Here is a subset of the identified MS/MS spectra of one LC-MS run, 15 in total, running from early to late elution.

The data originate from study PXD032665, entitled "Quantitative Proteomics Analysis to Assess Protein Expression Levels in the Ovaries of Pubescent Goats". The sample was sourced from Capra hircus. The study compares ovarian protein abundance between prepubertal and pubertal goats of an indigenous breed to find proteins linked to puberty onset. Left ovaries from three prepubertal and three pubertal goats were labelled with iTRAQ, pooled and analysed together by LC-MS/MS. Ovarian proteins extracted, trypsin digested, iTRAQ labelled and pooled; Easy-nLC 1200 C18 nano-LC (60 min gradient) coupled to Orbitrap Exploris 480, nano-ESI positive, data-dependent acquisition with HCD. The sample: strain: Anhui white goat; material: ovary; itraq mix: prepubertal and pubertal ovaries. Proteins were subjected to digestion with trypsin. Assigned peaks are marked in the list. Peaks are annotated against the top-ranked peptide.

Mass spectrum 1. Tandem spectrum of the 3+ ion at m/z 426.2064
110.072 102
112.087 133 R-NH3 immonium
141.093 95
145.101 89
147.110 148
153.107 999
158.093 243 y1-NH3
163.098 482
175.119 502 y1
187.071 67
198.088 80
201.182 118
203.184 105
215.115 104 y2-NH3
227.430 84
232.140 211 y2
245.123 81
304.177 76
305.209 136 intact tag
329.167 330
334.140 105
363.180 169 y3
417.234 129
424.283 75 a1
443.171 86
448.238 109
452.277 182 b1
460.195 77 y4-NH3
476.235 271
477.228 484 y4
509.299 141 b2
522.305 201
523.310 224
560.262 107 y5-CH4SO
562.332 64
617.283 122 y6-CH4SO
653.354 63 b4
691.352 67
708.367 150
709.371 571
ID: (+304.21)-FGSGM(+15.99)NMGR
Probability: 99%
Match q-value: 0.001
Residues whose order the peaks leave open: S3-G4

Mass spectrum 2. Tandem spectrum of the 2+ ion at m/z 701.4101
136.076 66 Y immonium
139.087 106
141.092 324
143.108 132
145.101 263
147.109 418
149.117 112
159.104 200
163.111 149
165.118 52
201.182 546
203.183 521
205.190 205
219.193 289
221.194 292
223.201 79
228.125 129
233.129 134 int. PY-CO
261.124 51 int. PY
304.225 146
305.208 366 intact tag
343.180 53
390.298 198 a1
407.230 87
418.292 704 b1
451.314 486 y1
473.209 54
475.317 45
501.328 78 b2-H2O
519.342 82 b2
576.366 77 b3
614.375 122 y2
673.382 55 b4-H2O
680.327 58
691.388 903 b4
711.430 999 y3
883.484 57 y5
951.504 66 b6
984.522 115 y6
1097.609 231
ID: (+304.21)-ITGDPYK(+304.21)
Probability: 99%
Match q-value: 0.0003
Residues whose order the peaks leave open: none

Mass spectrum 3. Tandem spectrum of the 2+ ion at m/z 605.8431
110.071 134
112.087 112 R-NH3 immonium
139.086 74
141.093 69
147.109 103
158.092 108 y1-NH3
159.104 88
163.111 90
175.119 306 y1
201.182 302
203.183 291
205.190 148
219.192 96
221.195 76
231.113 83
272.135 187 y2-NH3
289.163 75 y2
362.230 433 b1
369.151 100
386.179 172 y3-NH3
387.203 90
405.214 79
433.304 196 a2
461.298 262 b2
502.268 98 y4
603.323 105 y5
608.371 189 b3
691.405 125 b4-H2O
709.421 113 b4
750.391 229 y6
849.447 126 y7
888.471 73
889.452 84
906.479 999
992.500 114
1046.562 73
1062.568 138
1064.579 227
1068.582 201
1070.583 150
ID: (+304.21)-GVFTVNNR
Probability: 99%
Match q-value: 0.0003
Protein: Lysosome-associated membrane glycoprotein 2 (LAMP2, A0A452EDI0)
Residues whose order the peaks leave open: V5-N6

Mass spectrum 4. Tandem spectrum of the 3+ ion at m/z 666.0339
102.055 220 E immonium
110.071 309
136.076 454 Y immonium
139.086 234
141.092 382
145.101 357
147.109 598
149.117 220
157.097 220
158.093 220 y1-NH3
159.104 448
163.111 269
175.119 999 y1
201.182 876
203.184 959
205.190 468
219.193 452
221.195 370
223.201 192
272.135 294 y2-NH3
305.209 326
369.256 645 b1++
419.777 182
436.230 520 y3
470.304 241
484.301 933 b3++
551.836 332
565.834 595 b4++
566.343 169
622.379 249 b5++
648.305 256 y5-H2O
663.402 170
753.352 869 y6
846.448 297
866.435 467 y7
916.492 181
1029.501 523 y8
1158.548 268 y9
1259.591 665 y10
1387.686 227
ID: (+304.21)-K(+304.21)TEYISTEFNR
Probability: 99%
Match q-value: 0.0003
Residues whose order the peaks leave open: S6-E8, F9-N10

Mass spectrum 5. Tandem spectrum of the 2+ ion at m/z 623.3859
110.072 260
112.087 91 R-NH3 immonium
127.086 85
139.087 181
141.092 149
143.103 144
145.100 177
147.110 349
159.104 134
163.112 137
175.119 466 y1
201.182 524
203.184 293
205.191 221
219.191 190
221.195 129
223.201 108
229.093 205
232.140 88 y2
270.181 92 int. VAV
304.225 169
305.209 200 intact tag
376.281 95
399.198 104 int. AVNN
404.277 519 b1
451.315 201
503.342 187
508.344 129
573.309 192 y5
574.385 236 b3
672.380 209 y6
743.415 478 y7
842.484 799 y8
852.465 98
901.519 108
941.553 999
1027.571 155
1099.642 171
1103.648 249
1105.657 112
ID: (+304.21)-VVAVNNIGR
Probability: 90%
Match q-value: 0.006
Residues whose order the peaks leave open: N5-I7

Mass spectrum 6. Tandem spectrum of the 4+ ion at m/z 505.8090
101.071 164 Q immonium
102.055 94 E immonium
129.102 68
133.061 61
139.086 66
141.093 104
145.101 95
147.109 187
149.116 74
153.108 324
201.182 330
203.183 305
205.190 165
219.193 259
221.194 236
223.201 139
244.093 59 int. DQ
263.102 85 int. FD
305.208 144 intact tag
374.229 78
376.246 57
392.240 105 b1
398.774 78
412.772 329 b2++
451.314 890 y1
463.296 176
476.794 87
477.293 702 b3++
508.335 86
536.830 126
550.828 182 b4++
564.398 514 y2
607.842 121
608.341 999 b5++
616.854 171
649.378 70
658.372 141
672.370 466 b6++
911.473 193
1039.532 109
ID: (+304.21)-SK(+304.21)EFDQIIK(+304.21)
Probability: 99%
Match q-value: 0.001
Residues whose order the peaks leave open: none

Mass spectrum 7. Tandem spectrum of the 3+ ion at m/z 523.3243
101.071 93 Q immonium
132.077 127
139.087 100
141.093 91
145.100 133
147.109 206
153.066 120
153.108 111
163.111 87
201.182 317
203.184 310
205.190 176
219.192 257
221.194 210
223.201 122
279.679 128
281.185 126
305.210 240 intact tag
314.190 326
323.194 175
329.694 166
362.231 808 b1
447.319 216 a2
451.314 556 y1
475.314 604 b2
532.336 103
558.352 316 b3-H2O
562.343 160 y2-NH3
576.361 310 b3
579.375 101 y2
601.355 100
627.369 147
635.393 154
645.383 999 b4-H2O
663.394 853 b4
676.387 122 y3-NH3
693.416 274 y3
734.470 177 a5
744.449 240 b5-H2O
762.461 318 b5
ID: (+304.21)-GLTSVINQK(+304.21)
Probability: 99%
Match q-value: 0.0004
Protein: L-lactate dehydrogenase (LDHB, A0A452E480)
Residues whose order the peaks leave open: none

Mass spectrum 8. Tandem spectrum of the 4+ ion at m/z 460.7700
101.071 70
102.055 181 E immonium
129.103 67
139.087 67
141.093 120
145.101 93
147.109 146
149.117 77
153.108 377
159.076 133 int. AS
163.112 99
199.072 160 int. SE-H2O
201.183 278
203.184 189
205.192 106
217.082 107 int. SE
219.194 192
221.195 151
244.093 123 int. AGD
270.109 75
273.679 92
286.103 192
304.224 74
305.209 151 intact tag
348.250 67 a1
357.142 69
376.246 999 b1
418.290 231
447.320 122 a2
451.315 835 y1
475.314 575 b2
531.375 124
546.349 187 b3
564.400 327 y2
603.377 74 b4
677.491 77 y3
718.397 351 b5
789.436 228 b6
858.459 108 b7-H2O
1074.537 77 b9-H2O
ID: (+304.21)-AVAGDASESALLK(+304.21)
Probability: 99%
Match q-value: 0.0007
Residues whose order the peaks leave open: S7-A10

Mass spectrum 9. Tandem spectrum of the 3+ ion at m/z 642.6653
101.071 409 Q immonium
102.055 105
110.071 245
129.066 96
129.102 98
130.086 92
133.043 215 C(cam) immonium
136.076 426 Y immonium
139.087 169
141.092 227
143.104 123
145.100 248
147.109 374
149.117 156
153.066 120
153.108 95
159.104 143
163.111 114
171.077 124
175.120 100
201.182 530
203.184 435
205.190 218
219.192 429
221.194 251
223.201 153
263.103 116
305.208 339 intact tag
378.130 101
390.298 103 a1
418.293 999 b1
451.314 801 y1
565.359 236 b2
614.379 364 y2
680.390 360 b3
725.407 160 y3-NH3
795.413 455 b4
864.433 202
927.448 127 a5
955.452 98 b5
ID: (+304.21)-LFDDC(+57.02)TQQYK(+304.21)
Probability: 99%
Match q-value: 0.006
Residues whose order the peaks leave open: T6-Q8

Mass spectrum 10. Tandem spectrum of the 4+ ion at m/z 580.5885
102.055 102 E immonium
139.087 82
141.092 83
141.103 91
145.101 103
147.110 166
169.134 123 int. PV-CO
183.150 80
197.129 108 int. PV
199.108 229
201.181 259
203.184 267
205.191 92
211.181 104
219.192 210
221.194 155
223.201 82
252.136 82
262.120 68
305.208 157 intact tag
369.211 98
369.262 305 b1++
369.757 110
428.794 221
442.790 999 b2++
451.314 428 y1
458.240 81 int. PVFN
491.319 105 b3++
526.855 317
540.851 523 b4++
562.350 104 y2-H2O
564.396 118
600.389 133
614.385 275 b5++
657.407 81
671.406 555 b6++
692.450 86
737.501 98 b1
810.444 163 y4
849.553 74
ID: (+304.21)-K(+304.21)FPVFNPATEEK(+304.21)
Probability: 99%
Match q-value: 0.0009
Residues whose order the peaks leave open: P7-A8, T9-E11

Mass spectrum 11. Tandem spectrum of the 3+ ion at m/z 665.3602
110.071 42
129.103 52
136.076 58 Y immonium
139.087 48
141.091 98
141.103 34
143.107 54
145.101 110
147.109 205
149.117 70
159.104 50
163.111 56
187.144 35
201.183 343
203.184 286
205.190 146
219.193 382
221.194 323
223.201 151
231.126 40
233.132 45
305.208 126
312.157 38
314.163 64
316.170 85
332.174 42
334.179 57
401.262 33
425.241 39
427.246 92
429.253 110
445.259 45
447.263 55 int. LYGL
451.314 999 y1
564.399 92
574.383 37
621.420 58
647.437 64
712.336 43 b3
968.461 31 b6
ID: (+304.21)-DYEAGQLYGLEK(+304.21)
Probability: 90%
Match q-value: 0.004
Residues whose order the peaks leave open: D1-E3, A4-Q6, L7-E11

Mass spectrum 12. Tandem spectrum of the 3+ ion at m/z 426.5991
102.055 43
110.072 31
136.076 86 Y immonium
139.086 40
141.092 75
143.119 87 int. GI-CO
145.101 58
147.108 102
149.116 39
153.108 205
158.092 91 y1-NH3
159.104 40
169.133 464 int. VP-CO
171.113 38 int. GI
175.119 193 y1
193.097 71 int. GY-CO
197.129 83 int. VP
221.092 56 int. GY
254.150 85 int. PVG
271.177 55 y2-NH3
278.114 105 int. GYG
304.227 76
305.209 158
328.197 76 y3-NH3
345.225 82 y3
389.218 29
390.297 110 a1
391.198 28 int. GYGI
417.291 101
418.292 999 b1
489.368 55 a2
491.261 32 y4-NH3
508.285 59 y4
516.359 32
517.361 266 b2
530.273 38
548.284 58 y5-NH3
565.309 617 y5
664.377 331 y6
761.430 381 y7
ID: (+304.21)-LVPVGYGIR
Probability: 99%
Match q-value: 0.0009
Residues whose order the peaks leave open: G7-I8

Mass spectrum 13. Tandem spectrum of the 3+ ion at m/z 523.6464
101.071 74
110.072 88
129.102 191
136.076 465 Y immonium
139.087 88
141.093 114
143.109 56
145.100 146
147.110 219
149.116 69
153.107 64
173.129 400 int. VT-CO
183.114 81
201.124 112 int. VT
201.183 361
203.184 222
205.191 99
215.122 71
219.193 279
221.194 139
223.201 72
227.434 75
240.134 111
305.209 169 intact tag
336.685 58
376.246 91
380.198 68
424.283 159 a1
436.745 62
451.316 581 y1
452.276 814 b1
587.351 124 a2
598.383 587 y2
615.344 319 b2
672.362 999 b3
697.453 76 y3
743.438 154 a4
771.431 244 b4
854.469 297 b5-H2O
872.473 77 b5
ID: (+304.21)-FYGVTVFK(+304.21)
Probability: 99%
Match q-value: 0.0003
Protein: procollagen-proline 3-dioxygenase (P3H1, A0A452DXU4)
Residues whose order the peaks leave open: none

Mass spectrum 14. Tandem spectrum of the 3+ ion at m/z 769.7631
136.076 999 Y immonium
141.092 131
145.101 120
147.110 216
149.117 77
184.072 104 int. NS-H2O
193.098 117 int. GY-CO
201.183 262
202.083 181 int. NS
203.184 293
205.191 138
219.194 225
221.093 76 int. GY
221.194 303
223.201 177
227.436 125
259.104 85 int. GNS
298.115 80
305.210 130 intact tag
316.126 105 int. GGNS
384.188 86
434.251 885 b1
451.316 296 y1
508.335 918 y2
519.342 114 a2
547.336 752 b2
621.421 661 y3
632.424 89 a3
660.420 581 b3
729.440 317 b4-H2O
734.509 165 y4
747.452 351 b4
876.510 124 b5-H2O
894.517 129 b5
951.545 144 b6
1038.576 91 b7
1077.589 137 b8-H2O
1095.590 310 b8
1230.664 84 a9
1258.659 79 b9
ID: (+304.21)-EIISFGSGYGGNSLLGK(+304.21)
Probability: 99%
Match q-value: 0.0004
Residues whose order the peaks leave open: G10-S13

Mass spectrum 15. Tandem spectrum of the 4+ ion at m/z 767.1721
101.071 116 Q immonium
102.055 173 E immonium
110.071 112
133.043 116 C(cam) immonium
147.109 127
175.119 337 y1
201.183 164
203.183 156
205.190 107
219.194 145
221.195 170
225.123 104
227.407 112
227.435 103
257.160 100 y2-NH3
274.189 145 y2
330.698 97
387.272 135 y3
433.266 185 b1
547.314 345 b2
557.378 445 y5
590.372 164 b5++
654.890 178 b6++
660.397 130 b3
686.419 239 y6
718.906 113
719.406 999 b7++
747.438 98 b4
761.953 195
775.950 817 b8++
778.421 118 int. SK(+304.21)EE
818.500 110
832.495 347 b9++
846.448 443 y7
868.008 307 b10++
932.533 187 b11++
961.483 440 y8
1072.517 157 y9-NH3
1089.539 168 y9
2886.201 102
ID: (+304.21)-QNLSK(+304.21)EELIAELQDC(+57.02)EGLIVR
Probability: 99%
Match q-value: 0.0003
Residues whose order the peaks leave open: G17-L18